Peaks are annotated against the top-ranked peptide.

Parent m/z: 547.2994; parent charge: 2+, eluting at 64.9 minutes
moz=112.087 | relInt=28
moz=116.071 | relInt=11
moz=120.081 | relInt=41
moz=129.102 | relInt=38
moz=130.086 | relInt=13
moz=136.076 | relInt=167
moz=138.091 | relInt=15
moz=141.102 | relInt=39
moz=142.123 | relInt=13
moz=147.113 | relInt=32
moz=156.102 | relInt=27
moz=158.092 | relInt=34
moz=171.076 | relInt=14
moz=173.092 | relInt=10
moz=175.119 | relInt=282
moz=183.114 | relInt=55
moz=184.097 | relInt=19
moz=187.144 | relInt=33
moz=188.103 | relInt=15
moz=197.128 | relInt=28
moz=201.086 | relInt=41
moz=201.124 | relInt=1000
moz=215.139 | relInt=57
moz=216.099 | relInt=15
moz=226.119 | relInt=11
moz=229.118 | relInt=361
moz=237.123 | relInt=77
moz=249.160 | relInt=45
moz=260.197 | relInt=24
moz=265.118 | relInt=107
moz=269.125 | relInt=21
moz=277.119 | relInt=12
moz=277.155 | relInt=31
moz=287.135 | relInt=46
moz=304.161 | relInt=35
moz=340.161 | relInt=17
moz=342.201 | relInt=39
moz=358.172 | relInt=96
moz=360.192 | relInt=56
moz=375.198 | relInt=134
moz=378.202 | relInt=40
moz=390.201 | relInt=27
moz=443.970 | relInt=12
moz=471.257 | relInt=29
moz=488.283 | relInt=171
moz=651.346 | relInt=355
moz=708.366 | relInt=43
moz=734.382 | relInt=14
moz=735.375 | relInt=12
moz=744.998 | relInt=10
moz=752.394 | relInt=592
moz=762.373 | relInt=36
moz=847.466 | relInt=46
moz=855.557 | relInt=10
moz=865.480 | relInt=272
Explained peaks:
- y1+, 175.119
- y2+, 304.161
- y3+, 375.198
- y4+, 488.283
- y5+, 651.346
- y6+, 752.394
- y7+, 865.480
- b2+, 229.118
- b3+, 342.201
- y1-NH3+, 158.092
- y2-NH3+, 287.135
- y3-NH3+, 358.172
- y4-NH3+, 471.257
- y6-H2O+, 734.382
- y7-H2O+, 847.466
- a2+, 201.124
- internal AE-CO, 173.092
- internal LT-CO, 187.144
- internal LT-H2O, 197.128
- internal AE, 201.086
- internal LT, 215.139
- internal TY-CO, 237.123
- internal YI-CO, 249.160
- internal TY, 265.118
- internal YI, 277.155
- internal LTY-H2O, 360.192
- internal LTY, 378.202
- R-NH3 immonium, 112.087
- Y immonium, 136.076
Leading candidate: DLLTYIAER (firm, 99%)
Modified residues: none
Formula: C49H80N12O16
Mass error: +2.5 ppm
Cleavages seen: 7 of 8

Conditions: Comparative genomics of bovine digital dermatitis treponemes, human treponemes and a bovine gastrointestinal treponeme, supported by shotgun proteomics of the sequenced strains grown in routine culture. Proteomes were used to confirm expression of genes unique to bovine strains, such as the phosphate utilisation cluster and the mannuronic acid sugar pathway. Recorded for this sample: material: cell pellet. Peptides were produced with trypsin as the protease. The data come from Q Exactive.